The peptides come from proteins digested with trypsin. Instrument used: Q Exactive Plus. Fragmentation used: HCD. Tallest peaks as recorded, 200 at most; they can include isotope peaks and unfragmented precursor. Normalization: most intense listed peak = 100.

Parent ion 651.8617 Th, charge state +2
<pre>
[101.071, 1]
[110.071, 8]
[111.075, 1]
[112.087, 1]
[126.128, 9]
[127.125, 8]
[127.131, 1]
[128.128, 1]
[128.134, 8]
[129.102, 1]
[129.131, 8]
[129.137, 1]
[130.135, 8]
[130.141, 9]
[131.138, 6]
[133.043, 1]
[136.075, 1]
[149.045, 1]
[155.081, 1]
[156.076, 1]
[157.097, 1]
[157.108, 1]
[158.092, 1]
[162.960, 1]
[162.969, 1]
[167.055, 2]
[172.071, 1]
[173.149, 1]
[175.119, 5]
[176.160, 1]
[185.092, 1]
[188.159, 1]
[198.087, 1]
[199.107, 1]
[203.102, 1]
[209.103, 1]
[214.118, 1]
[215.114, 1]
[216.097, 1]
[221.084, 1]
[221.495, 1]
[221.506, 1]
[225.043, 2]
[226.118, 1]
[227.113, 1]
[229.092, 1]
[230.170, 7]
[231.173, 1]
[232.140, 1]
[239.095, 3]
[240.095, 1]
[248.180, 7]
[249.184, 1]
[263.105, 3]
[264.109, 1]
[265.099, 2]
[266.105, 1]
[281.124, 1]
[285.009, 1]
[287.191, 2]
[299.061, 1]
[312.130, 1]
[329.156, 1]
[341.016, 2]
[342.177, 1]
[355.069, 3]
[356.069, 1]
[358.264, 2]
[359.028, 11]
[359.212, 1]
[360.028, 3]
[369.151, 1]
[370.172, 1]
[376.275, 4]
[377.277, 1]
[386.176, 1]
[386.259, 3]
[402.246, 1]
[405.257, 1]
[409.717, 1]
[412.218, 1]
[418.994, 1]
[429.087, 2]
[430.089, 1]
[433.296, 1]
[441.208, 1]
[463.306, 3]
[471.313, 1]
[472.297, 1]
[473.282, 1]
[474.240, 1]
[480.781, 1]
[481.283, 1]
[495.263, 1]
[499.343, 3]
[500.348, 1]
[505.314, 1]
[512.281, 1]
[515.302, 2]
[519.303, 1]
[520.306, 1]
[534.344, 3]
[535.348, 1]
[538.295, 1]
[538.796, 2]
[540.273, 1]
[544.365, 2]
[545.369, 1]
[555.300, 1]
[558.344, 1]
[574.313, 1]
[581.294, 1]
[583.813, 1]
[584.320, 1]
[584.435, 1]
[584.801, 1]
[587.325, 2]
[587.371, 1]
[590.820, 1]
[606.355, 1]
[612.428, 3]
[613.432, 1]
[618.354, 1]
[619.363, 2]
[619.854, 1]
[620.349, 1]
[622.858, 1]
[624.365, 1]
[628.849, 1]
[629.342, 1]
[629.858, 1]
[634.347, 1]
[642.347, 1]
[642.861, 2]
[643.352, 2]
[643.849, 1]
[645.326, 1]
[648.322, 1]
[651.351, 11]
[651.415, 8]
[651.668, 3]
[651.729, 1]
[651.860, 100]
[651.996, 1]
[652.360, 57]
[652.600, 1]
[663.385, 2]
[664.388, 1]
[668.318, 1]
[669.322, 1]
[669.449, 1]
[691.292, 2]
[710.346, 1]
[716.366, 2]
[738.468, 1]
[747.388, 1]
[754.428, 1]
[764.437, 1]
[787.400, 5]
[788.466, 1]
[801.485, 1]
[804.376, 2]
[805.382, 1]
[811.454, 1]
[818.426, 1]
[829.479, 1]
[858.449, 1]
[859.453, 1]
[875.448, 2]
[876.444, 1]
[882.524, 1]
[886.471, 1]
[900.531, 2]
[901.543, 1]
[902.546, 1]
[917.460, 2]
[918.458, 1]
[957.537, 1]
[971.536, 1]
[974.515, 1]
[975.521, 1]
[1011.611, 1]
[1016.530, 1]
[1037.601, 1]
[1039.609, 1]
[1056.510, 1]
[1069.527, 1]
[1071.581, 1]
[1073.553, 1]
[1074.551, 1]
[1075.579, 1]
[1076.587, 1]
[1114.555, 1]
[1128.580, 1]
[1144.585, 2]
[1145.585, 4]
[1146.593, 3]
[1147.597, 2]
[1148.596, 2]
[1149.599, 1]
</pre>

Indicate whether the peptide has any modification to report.
Yes, the peptide has a TMT 6/10/11-plex tag on the N-terminus and carbamidomethylation on C6.

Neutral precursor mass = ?
1301.709 Da, calculated as (m/z − 1.00728) × 2.

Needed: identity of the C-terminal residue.
It is arginine (R).

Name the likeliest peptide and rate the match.
(tmt)-GVLLGC(cam)AGNGR [0.99]

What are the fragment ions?
precursor²⁺ 651.860
precursor²⁺ isotope 652.360
tag reporter 130.141
tag reporter 126.128
tag reporter 130.135
tag reporter 127.125
tag reporter 129.131
tag reporter 128.134
cleaved tag 230.170
tag reporter 131.138
y1 175.119
b2 386.259
b3 499.343
b4 612.428
y7 691.292
precursor-NH3²⁺ 643.352
y9 917.460
precursor-H2O²⁺ 642.861
a2 358.264
b1 287.191
y8 804.376
y1-NH3 158.092
b6 829.479
imm R-NH3 112.087
y2-NH3 215.114
b5 669.449
y3-NH3 329.156
tag reporter 128.128
y9 isotope 918.458
GNG internal 229.092
precursor-NH3²⁺ isotope 643.849
tag reporter 129.137
tag reporter 127.131
imm C(cam) 133.043
b3 isotope 500.348
y10 1016.530
cleaved tag isotope 231.173
y5 474.240
y2 232.140
y1-H2O 157.108
y4-NH3 386.176
y8 isotope 805.382
b4 isotope 613.432
a6 801.485
b9 1071.581
a4 584.435
b8 957.537

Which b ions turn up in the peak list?
b1, b2, b3, b4, b5, b6, b8 and b9.

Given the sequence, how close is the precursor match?
The computed m/z is 651.8611; the error is therefore +0.9 ppm.